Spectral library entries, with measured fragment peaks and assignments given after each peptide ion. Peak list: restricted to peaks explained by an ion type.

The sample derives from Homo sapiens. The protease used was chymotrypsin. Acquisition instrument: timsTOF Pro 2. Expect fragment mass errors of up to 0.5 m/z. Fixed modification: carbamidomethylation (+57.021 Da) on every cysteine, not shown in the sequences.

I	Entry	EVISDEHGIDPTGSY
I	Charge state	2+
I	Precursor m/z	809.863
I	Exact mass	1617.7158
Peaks
269.15 -> 174 <y2+>
326.17 -> 121 <y3+>
506.25 -> 137 <y5-H2O+>
524.26 -> 999 <y5+>
525.26 -> 329 <y5+ iso1>
639.28 -> 679 <y6+>
640.28 -> 219 <y6+ iso1>
675.83 -> 139 <b13++>
695.82 -> 300 <y13++>
719.34 -> 227 <b14++>
800.87 -> 452 <precursor-H2O++>
867.38 -> 105 <b8+>
962.45 -> 131 <b9-H2O+>
980.46 -> 344 <b9+>
981.47 -> 161 <b9+ iso1>
1077.47 -> 176 <b10-H2O+>
1078.47 -> 119 <b10-H2O+ iso1>
1095.48 -> 509 <b10+>
1096.48 -> 234 <b10+ iso1>
1275.56 -> 88 <b12-H2O+>
1277.50 -> 235 <y12+>
1278.50 -> 136 <y12+ iso1>
END
Probability: 0.99

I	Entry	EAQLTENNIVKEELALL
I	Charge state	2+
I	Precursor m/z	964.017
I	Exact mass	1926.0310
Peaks
245.22 -> 130 <y2+>
329.18 -> 102 <b3+>
442.26 -> 123 <b4+>
543.30 -> 125 <b5+>
571.34 -> 149 <y10++>
670.39 -> 86 <y6-NH3+>
672.34 -> 112 <b6+>
749.88 -> 489 <b13++>
797.42 -> 127 <y7-H2O+ or b14-H2O++>
806.42 -> 451 <b14++>
815.49 -> 130 <y7+>
841.94 -> 999 <b15++>
898.48 -> 335 <b16++>
899.47 -> 469 <y16++>
1013.48 -> 121 <b9+>
1027.63 -> 91 <y9+>
1112.56 -> 116 <b10+>
END
Probability: 0.99

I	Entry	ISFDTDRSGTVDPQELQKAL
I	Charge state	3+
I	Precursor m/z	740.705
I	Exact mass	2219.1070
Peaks
330.21 -> 140 <b3-H2O+>
331.27 -> 315 <y3+>
463.79 -> 736 <y8++>
521.31 -> 150 <y9++>
572.40 -> 240 <y5+>
647.82 -> 761 <b12++>
701.44 -> 291 <y6+>
734.73 -> 140 <precursor-H2O+++>
771.43 -> 125 <y14++>
829.48 -> 233 <y7+>
926.53 -> 309 <y8+>
945.45 -> 265 <b17++>
1010.49 -> 999 <y18++>
1045.50 -> 303 <b19++>
1054.51 -> 462 <y19++>
END
Probability: 0.99

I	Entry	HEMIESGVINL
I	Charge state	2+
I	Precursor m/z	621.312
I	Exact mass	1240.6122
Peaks
228.17 -> 69 <y2-H2O+>
246.18 -> 78 <y2+>
267.14 -> 47 <b2+>
342.23 -> 36 <y3-NH3+>
359.26 -> 93 <y3+>
383.69 -> 178 <b7-H2O++>
392.69 -> 43 <b7++>
398.18 -> 48 <b3+>
442.23 -> 79 <b8++>
511.26 -> 163 <b4+>
640.29 -> 157 <b5+>
709.31 -> 68 <b6-H2O+>
727.32 -> 65 <b6+>
766.33 -> 97 <b7-H2O+>
784.34 -> 652 <b7+>
785.34 -> 211 <b7+ iso1>
855.40 -> 112 <a8+>
865.39 -> 60 <b8-H2O+>
883.40 -> 999 <b8+>
884.40 -> 496 <b8+ iso1>
978.47 -> 74 <b9-H2O+>
996.48 -> 466 <b9+>
997.48 -> 310 <b9+ iso1>
1110.51 -> 79 <b10+>
END
Probability: 0.99

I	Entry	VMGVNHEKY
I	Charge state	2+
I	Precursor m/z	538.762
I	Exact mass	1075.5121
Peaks
203.15 -> 50 <a2+>
288.17 -> 48 <b3+>
395.23 -> 34 <y6++>
423.74 -> 94 <y7++>
439.25 -> 39 <y3+>
489.26 -> 247 <y8++>
576.30 -> 105 <y4+>
577.30 -> 38 <y4+ iso1>
673.31 -> 36 <y5-NH3+>
690.34 -> 178 <y5+>
691.34 -> 67 <y5+ iso1>
767.36 -> 51 <b7+>
789.40 -> 71 <y6+>
828.41 -> 47 <y7-H2O+>
829.39 -> 90 <y7-NH3+>
830.39 -> 38 <y7-NH3+ iso1>
846.42 -> 999 <y7+>
847.42 -> 401 <y7+ iso1>
960.42 -> 37 <y8-NH3+>
977.44 -> 316 <y8+>
978.45 -> 168 <y8+ iso1>
END
Probability: 0.99